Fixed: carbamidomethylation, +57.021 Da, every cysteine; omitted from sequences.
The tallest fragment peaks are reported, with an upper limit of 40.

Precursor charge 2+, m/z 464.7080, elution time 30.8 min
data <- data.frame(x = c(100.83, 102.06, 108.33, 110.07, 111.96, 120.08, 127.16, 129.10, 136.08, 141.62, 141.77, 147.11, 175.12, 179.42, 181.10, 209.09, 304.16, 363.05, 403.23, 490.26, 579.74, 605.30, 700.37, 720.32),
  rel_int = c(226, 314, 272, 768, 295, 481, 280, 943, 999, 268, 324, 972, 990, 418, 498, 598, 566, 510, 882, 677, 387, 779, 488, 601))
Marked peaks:
- y1 +R, 175.12
- y2 +E, 304.16
- y3 +V, 403.23
- y4 +S, 490.26
- y5 +D, 605.30
- y6 +D, 720.32
- b2 +[Gln->pyro-Glu]-QP, 209.09
- a2, 181.10
- imm E, 102.06
Best match: [Gln->pyro-Glu]-QPDDSVER
Estimated probability: 0.99
Lower-ranked matches: none
Modifications: cyclisation to pyroglutamate on the N-terminus | Molecular formula: C37H57N11O17 | Intensity explained: 44% | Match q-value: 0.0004 | Taxon: Homo sapiens | Order not shown by the fragments: Q1-P2

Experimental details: Source organism: Homo sapiens. Sample conditions: strain: RKO; material: cell lysate; health: colorectal cancer; treatment: vehicle (DMSO). The digesting enzyme was trypsin. Tandem mass spectra were obtained on Orbitrap Fusion Lumos by means of HCD fragmentation.